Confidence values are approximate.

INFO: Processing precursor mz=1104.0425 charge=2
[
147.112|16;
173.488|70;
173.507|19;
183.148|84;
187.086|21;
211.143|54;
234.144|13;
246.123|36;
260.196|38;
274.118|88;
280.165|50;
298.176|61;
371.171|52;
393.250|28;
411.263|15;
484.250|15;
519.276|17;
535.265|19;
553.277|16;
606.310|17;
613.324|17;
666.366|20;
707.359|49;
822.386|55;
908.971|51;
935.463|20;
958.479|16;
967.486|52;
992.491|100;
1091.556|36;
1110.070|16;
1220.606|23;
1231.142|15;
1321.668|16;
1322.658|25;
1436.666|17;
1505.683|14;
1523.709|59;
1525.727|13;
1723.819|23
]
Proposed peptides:
#1 SWPISISDTEVGLDTSSGDLK: near certain
Modifications: none
Chemical formula: C95H151N23O37
Theoretical neutral mass: 2206.0641 Da
Error: +2.9 ppm
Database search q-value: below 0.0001
Stretches of unproven order: S1-W2, S5-I6, D8-T9, S17-D19
Assigned peaks: {"147.11": "y1", "260.20": "y2", "519.28": "y5", "606.31": "y6", "707.36": "y7", "822.39": "y8", "935.46": "y9", "992.49": "y10", "1091.56": "y11", "1220.61": "y12", "1436.67": "y14", "1523.71": "y15", "1723.82": "y17", "967.49": "y19 2+", "274.12": "b2", "371.17": "b3", "484.25": "b4", "1505.68": "y15-H2O", "958.48": "y19-H2O 2+", "553.28": "b5-H2O", "666.37": "b6-H2O", "246.12": "a2", "183.15": "int. PI-CO", "211.14": "int. PI", "280.17": "int. PIS-H2O", "298.18": "int. PIS"}

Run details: The biological source of the sample is Mus musculus. Cells lysed in 4% sodium deoxycholate, reduced with DTT, alkylated with iodoacetamide, trypsin digested overnight, SDC removed by TFA precipitation, desalted on Oasis HLB µElution plate; LC-MS/MS on Orbitrap Fusion Lumos. Proteins were proteolysed with trypsin. Note that the data were acquired on Orbitrap Fusion Lumos with HCD fragmentation.